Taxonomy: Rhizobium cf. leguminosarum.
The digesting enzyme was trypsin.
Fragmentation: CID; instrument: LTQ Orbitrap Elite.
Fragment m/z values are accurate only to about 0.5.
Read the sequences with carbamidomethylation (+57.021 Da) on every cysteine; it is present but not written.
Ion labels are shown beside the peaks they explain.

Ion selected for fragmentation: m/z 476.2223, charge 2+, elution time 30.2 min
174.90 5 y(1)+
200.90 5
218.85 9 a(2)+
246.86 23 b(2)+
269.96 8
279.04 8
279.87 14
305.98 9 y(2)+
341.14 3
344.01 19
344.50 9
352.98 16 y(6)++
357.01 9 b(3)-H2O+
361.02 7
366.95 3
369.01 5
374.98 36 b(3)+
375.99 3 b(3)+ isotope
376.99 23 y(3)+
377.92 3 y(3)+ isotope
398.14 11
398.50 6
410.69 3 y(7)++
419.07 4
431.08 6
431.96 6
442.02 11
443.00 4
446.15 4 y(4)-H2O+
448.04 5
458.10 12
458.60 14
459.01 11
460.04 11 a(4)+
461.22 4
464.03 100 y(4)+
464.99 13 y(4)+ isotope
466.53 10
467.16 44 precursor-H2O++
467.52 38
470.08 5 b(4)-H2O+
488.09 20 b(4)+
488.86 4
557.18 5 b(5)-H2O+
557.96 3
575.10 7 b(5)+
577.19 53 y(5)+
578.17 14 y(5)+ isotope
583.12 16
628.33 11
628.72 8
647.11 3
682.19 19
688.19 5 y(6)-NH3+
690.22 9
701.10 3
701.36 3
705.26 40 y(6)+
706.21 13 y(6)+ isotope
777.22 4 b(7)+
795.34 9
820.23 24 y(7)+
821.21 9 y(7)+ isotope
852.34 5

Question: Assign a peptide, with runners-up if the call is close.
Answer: MDQLSAMR
Est. probability: 99%
Also possible: none